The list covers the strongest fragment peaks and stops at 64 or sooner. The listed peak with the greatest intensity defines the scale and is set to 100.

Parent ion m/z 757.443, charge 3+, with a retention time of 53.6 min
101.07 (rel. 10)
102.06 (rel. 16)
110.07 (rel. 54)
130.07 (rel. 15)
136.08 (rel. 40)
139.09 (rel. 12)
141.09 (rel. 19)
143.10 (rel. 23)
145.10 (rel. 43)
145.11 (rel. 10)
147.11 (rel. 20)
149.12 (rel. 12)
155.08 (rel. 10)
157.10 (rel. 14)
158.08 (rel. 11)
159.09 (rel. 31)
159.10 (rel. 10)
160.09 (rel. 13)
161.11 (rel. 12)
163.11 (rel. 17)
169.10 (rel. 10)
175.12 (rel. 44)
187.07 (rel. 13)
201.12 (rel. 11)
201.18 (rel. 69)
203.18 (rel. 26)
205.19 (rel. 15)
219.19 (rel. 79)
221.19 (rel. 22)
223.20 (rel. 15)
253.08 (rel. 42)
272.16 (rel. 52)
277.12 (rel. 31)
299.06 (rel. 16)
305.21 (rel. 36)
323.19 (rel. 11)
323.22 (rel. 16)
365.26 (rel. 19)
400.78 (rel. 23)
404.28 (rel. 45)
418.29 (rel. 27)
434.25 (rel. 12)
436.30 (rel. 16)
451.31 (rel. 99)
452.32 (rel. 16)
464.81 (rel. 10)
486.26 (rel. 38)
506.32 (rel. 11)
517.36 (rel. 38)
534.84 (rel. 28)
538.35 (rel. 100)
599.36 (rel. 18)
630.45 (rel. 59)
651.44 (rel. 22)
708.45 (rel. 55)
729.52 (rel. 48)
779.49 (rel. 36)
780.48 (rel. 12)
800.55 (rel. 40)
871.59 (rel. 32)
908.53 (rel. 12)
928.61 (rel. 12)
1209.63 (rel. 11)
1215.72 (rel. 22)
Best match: (itraq8)-VLIVAAGTGEFEAGISK(itraq8)
Estimated confidence: very high, 99%
Modifications: an iTRAQ 8-plex tag on the N-terminus and an iTRAQ 8-plex tag on K17; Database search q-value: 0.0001; Cleavage: one end was not made by the enzyme
Annotated peaks: 102.06 = imm E | 404.28 = b1 | 451.31 = y1 | 517.36 = b2 | 538.35 = y2 | 630.45 = b3 | 651.44 = y3 | 708.45 = y4 | 729.52 = b4 | 779.49 = y5 | 800.55 = b5 | 871.59 = b6 | 908.53 = y6 | 928.61 = b7 | 1215.72 = b10

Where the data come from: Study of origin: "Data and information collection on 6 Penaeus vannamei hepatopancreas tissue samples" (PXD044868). Sample organism: Penaeus vannamei. Recorded for this sample: material: hepatopancreas; treatment: white spot syndrome virus infection; time: 12 h post infection. The enzyme used for digestion was trypsin. Spectra from Q Exactive HF.